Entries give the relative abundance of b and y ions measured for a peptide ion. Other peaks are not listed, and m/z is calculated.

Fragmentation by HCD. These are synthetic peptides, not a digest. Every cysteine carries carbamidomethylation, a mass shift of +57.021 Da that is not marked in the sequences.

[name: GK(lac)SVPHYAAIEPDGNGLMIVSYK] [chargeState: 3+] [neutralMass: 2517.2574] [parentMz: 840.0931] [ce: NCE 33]
983.495 1.00 b9
1293.651 0.97 y12
1225.621 0.87 b11
1096.579 0.57 b10
647.329 0.57 y12++
740.401 0.51 y6
397.208 0.50 y3
1081.571 0.43 y10
496.277 0.41 y4
910.507 0.34 y8
1196.598 0.34 y11
258.145 0.33 b2
147.113 0.33 y1
609.361 0.30 y5
912.457 0.22 b8
841.420 0.21 b7
310.176 0.20 y2
1322.674 0.17 b12
1024.550 0.17 y9
345.177 0.13 b3
853.485 0.12 y7
1422.693 0.10 y13
678.357 0.09 b6
173.092 0.07 b3++
456.732 0.07 b8++
421.214 0.06 b7++
833.397 0.05 b16++
492.251 0.05 b9++
199.108 0.05 y3++

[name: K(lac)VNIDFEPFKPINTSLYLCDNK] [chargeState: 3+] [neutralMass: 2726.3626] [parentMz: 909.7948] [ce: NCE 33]
414.235 1.00 b3
300.192 0.90 b2
261.156 0.56 y2
376.183 0.30 y3
147.113 0.26 y1
527.319 0.25 b4
918.457 0.18 b7
789.414 0.16 b6
642.346 0.14 b5
508.258 0.05 b8++

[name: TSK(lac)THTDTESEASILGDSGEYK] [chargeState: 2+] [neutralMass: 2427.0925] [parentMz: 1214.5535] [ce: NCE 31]
583.272 1.00 y5
310.176 0.80 y2
755.321 0.45 y7
868.405 0.21 y8
496.240 0.18 y4
627.310 0.15 b5
147.113 0.12 y1
728.357 0.11 b6
439.219 0.10 y3
490.251 0.08 b4
981.489 0.06 y9
698.299 0.06 y6
1139.558 0.06 y11
944.432 0.03 b8

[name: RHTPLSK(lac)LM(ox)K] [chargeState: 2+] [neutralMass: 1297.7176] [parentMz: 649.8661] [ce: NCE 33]
1005.565 1.00 y8
1005.584 1.00 b8
892.500 0.76 b7
446.754 0.66 b7++
294.148 0.64 y2
395.215 0.40 b3
147.113 0.38 y1
503.286 0.31 y8++
503.296 0.31 b8++
605.352 0.31 b5
692.384 0.25 b6
904.517 0.22 y7
294.167 0.21 b2
576.813 0.21 b9++
1152.619 0.19 b9
407.232 0.18 y3
1142.624 0.10 y9
694.380 0.09 y5
303.180 0.05 b5++